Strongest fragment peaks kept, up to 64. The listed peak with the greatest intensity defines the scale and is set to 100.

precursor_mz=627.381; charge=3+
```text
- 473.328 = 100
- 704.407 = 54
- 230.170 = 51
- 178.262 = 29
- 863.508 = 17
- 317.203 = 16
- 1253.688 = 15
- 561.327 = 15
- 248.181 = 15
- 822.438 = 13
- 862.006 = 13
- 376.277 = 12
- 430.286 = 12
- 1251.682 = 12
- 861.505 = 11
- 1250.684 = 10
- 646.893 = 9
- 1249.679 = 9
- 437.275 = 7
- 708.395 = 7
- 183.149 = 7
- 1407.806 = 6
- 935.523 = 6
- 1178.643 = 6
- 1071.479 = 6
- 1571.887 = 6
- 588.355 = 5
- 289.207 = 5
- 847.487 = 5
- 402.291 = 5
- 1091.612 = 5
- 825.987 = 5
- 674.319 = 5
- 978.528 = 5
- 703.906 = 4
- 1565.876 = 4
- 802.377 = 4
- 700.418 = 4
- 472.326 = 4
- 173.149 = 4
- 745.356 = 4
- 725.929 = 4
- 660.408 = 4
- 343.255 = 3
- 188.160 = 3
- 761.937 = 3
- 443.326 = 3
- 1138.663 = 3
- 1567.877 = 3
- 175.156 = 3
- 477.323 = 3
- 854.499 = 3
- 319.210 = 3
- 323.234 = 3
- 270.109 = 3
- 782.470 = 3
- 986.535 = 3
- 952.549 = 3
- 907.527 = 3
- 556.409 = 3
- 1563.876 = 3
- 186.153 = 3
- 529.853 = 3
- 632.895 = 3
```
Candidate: (+229.16)-SIMFNLK(+229.16)DPK(+229.16)
Conf.: toss-up
Alternatives: (+229.16)-SLMFNLK(+229.16)DPK(+229.16) (toss-up)
Matched peaks for the leading candidate:
mz,ion
230.170,whole tag
289.207,a1
317.203,b1
376.277,y1
402.291,a2
430.286,b2
473.328,y2
529.853,y5²⁺
561.327,b3
588.355,y3
646.893,b7²⁺
660.408,y7²⁺
700.418,internal-NLK(+229.16)D
704.407,b8²⁺
708.395,b4
725.929,y8²⁺
782.470,y9²⁺
822.438,b5
907.527,a6
935.523,b6
1407.806,b8

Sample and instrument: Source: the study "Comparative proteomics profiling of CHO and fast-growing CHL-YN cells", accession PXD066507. Taxonomy: Cricetulus griseus. The sample: tmt channels: CHO-K1-IgG cells, CHL-YN-IgG cells, lung tissue (triplicates); fraction: 23. The sample was digested using trypsin. Spectra were acquired by HCD fragmentation; the instrument was Orbitrap Fusion Lumos.